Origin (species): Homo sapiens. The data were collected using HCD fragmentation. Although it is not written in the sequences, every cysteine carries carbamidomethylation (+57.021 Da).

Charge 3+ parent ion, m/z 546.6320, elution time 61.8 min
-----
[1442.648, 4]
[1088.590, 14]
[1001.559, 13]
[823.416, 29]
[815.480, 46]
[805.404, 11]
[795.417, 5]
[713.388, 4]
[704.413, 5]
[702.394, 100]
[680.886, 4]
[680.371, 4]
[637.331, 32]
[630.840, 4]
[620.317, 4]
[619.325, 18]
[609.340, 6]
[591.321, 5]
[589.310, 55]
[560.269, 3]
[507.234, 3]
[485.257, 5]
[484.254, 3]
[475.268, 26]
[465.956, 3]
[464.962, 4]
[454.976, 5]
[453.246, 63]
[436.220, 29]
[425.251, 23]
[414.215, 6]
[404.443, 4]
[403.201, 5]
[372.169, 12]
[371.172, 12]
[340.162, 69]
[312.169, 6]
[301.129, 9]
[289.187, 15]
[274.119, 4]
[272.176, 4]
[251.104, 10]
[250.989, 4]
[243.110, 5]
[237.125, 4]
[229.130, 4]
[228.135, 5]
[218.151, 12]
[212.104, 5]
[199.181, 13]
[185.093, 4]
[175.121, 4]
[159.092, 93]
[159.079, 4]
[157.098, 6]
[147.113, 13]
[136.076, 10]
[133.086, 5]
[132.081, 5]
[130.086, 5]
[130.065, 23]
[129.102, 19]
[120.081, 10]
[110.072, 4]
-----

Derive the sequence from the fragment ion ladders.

Precursor record: m/z 546.6320 | charge 3+ | neutral mass 1636.874 Da.

y series, read from the C-terminus, beginning at water plus a proton (19.018):
y1 147.113: +128.095 = K
y2 218.151: +71.038 = A
y3 289.187: +71.036 = A
y4 475.268: +186.081 = W
y5 589.310: +114.042 = N
y6 702.394: +113.084 = L/I
y7 815.480: +113.086 = L/I
y8 1001.559: +186.079 = W
y9 1088.590: +87.031 = S
Whole peptide (MH+) minus the last y ion: 549.29 = an unread stretch

b ions, from the N-terminus, starting at a proton (1.007):
b? 212.104: +211.097 = a gap, perhaps N + P
b? 340.162: +128.058 = Q
b? 453.246: +113.084 = L/I
b? 637.331: +184.085 = a gap, perhaps P + S
b? 823.416: +186.085 = W

The complement of y 1088.590 lies 97.05 from b 453.246: P

Putting the steps together: [211.097]QLPSWLLNWAAK. This is not a full sequence. L is written for L/I.

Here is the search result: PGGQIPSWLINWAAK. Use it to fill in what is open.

211.097 Da is PGG, whose residues add up to 211.096.
Whole peptide: calculated 1636.873 Da, measured 1636.874.

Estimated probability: 0.99
Peak assignments: 129.102 = y1-H2O, 130.086 = y1-NH3, 147.113 = y1, 157.098 = int PS-CO, 159.092 = immonium W, 185.093 = int PS, 212.104 = b3, 218.151 = y2, 228.135 = int IN, 243.110 = int GGQ, 274.119 = int SW, 289.187 = y3, 301.129 = int NW, 312.169 = a4, 340.162 = b4, 371.172 = int PSW, 372.169 = int NWA, 414.215 = int INW, 425.251 = a5, 436.220 = b5-NH3, 453.246 = b5, 475.268 = y4, 484.254 = int IPSW, 589.310 = y5, 609.340 = a7, 619.325 = b7-H2O, 637.331 = b7, 702.394 = y6, 795.417 = a8, 805.404 = b8-H2O, 815.480 = y7, 823.416 = b8, 1001.559 = y8, 1088.590 = y9